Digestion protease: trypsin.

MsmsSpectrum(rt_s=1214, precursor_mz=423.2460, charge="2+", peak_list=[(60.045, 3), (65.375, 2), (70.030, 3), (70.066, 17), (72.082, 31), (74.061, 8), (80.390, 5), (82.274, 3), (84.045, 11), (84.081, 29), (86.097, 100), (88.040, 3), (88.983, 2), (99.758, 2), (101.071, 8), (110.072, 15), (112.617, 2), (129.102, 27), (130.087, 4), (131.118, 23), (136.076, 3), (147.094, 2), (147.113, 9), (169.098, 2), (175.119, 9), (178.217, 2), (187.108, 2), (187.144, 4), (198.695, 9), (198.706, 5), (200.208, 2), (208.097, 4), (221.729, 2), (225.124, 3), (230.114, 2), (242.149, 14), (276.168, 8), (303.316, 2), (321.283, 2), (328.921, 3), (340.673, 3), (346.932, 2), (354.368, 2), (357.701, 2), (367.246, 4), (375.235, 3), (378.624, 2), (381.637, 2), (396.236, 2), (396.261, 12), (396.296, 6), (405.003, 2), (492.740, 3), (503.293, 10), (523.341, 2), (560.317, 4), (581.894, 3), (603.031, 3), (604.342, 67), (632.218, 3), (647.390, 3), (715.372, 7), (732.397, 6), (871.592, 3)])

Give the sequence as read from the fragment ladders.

The precursor at m/z 423.2460 with charge 2+ has a neutral mass of 844.477 Da.

y series read C-terminus first; origin at water plus a proton (19.018):
y1 175.119: +156.101 = R
y2 276.168: +101.049 = T
y3 375.235: +99.067 = V
y4 503.293: +128.058 = Q
y5 604.342: +101.049 = T
y6 732.397: +128.055 = Q
Between the last y ion and the whole peptide (MH+): 113.09 = L/I

The peptide matched here is LQTQVTR; its mass is calculated as 844.477 Da. These steps cannot tell L from I.

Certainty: 99%
Ion assignments:
  86.097 imm. L/I
  604.342 y5+
  72.082 imm. V
  242.149 b2+
  84.045 imm. Q-NH3
  503.293 y4+
  175.119 y1+
  74.061 imm. T
  276.168 y2+
  101.071 imm. Q
  715.372 y6-NH3+
  732.397 y6+
  375.235 y3+
  225.124 b2-NH3+
  357.701 y6-H2O++
  230.114 int(QT)